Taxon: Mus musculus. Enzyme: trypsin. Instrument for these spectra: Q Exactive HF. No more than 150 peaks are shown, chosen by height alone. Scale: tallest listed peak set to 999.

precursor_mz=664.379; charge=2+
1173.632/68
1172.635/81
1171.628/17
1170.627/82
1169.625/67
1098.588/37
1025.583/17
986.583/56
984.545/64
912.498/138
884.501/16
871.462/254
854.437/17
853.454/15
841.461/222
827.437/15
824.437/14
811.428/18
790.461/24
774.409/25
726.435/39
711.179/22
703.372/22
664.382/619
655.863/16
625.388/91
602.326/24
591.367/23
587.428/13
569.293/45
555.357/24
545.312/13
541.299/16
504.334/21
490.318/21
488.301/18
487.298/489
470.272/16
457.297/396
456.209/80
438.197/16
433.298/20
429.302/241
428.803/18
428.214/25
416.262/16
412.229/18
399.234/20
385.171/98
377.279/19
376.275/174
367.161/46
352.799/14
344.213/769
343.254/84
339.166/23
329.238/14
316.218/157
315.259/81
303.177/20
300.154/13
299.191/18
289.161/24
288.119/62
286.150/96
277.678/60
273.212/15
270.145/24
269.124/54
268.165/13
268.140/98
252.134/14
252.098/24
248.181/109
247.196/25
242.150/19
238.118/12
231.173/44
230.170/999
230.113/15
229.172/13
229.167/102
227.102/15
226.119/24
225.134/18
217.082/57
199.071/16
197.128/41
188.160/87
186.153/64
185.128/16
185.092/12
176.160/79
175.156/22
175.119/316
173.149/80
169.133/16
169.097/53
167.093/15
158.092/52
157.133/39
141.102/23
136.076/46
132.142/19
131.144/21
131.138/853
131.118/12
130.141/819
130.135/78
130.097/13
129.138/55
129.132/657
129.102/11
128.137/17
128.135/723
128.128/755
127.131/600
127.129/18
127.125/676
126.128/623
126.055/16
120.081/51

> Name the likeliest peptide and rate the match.
(tmt)-NLPATDAIQR 99%

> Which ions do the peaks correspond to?
| m/z | ion |
|---|---|
| 175.12 | y1 |
| 303.18 | y2 |
| 416.26 | y3 |
| 487.30 | y4 |
| 602.33 | y5 |
| 703.37 | y6 |
| 774.41 | y7 |
| 871.46 | y8 |
| 984.55 | y9 |
| 344.21 | b1 |
| 457.30 | b2 |
| 625.39 | b4 |
| 726.44 | b5 |
| 841.46 | b6 |
| 912.50 | b7 |
| 1025.58 | b8 |
| 158.09 | y1-NH3 |
| 286.15 | y2-NH3 |
| 399.23 | y3-NH3 |
| 470.27 | y4-NH3 |
| 853.45 | y8-H2O |
| 854.44 | y8-NH3 |
| 824.44 | b6-NH3 |
| 316.22 | a1 |
| 429.30 | a2 |
| 884.50 | a7 |
| 655.86 | parent-NH3^2+ |
| 664.38 | parent^2+ |
| 141.10 | internal-PA-CO |
| 157.13 | internal-AI-CO |
| 169.10 | internal-PA |
| 185.13 | internal-AI |
| 199.07 | internal-TD-H2O |
| 217.08 | internal-TD |
| 242.15 | internal-IQ |
| 252.13 | internal-PAT-H2O |
| 270.15 | internal-PAT |
| 288.12 | internal-ATD |
| 300.15 | internal-DAI |
| 385.17 | internal-PATD |
| 428.21 | internal-DAIQ |
| 456.21 | internal-PATDA |
| 569.29 | internal-PATDAI |
| 230.17 | tag ion |
| 126.13 | tag reporter |
| 127.13 | tag reporter |
| 127.13 | tag reporter |
| 127.13 | tag reporter |
| 128.13 | tag reporter |
| 128.14 | tag reporter |
| 128.14 | tag reporter |
| 129.13 | tag reporter |
| 129.14 | tag reporter |
| 130.14 | tag reporter |
| 130.14 | tag reporter |
| 131.14 | tag reporter |
| 131.14 | tag reporter |
| 132.14 | tag reporter iso1 |
| 231.17 | tag ion iso1 |
| 488.30 | y4 iso1 |

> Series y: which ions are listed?
y1, y2, y3, y4, y5, y6, y7, y8 and y9.